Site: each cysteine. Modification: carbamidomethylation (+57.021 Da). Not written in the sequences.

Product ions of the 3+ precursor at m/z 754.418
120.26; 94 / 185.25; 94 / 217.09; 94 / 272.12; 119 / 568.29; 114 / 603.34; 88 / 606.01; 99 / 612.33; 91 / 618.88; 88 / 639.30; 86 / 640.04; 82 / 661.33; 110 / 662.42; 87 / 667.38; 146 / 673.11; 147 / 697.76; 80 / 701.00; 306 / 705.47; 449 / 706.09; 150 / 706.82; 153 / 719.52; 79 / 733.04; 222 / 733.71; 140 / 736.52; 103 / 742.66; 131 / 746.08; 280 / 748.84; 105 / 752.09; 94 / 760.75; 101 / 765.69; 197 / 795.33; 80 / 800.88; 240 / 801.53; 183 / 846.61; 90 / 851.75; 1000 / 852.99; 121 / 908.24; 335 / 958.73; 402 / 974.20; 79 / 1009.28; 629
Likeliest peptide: FPTTLTAEHLNTVTRPLPPR
Confidence in the match: very likely
Other contenders: none found
PTMs: none
Elemental formula: C102H165N29O29
Calculated mass: 2260.2328 Da
Bond coverage: 10 of 19
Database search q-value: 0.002
From protein: Sulfite reductase [NADPH] flavoprotein alpha-component (cysJ, A0A2N9ASB8)
Organism: Methylorubrum extorquens
Precursor neutral mass: 2260.232 Da
Fragment annotation:
120.26; 94 "none" / 185.25; 94 "y3²⁺" / 217.09; 94 "a2" / 272.12; 119 "y2" / 568.29; 114 "y15³⁺" / 603.34; 88 "none" / 606.01; 99 "y16³⁺" / 612.33; 91 "none" / 618.88; 88 "none" / 639.30; 86 "none" / 640.04; 82 "none" / 661.33; 110 "b6" / 662.42; 87 "none" / 667.38; 146 "none" / 673.11; 147 "y18³⁺" / 697.76; 80 "none" / 701.00; 306 "y12²⁺" / 705.47; 449 "y19³⁺" / 706.09; 150 "none" / 706.82; 153 "none" / 719.52; 79 "none" / 733.04; 222 "none" / 733.71; 140 "none" / 736.52; 103 "none" / 742.66; 131 "none" / 746.08; 280 "none" / 748.84; 105 "none" / 752.09; 94 "none" / 760.75; 101 "none" / 765.69; 197 "y13²⁺" / 795.33; 80 "none" / 800.88; 240 "y14²⁺" / 801.53; 183 "none" / 846.61; 90 "none" / 851.75; 1000 "y15²⁺" / 852.99; 121 "none" / 908.24; 335 "y16²⁺" / 958.73; 402 "y17²⁺" / 974.20; 79 "none" / 1009.28; 629 "y18²⁺"

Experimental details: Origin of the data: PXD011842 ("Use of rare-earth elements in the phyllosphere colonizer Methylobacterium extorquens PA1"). Sample origin: Methylorubrum extorquens PA1. Sample details: strain: PA1; material: bacterial cells. The protease used was trypsin. Instrument: Orbitrap Fusion (fragmentation by HCD). Fragment m/z values are accurate only to about 0.5.